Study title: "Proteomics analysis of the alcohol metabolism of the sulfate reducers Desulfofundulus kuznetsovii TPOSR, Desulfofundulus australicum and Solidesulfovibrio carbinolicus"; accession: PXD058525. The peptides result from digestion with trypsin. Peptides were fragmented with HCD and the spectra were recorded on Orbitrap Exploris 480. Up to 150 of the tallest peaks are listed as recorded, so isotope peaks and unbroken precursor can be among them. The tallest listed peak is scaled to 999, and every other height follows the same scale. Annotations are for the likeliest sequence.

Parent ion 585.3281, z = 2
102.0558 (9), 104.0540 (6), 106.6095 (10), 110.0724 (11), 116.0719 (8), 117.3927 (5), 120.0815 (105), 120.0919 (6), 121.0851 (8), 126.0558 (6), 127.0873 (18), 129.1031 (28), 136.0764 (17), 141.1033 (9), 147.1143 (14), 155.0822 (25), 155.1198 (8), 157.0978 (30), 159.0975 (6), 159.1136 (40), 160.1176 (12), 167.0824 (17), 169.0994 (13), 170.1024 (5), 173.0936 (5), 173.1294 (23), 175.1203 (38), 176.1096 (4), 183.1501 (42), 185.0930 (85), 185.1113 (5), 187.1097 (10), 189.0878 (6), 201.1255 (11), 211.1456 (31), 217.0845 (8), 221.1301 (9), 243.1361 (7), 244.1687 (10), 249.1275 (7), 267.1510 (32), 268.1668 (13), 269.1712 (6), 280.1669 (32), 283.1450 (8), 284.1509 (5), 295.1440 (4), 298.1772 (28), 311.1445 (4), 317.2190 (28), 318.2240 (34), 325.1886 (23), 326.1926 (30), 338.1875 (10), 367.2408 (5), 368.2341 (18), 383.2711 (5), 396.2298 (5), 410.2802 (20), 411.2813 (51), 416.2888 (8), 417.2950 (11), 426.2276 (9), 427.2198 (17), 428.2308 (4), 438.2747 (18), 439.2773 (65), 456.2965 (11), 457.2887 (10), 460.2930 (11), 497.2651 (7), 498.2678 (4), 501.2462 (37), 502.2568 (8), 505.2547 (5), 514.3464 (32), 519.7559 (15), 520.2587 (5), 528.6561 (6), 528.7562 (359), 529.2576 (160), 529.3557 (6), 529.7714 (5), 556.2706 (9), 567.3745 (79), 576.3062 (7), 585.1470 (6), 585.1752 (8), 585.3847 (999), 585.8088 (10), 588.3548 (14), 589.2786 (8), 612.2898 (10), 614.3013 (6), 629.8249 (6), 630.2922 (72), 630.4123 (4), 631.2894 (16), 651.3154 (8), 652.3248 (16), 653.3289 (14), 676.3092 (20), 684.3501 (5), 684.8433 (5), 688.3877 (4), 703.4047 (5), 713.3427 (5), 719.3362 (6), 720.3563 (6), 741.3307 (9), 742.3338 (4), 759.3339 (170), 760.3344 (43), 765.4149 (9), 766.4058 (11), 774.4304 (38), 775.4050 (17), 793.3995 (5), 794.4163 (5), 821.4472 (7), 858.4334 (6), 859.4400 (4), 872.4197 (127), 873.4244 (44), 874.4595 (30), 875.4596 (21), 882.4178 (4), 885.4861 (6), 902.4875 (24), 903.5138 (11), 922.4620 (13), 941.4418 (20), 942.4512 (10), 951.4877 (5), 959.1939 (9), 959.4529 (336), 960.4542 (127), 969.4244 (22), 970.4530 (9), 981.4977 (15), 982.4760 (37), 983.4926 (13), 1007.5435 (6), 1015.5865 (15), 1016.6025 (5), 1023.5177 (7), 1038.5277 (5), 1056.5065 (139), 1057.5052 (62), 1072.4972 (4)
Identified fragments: 127.0873 = a2; 155.0822 = b2; 175.1203 = y1; 268.1668 = b3; 269.1712 = b3 13C; 368.2341 = a4; 396.2298 = b4; 460.2930 = y4; 588.3548 = y5; 774.4304 = y6; 902.4875 = y7; 1015.5865 = y8
Call: GPLQWQATIR (prob. 0.90)
Mods: none | Molecular formula: C53H84N16O14 | Monoisotopic mass: 1168.6353 Da | Precursor error: +5.4 ppm | Backbone bonds with an ion: 6 of 9 | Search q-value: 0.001 | Protein match: Site-specific integrase (C3Y92_09625, A0A4P6HQG6) | Precursor neutral mass: 1168.642 Da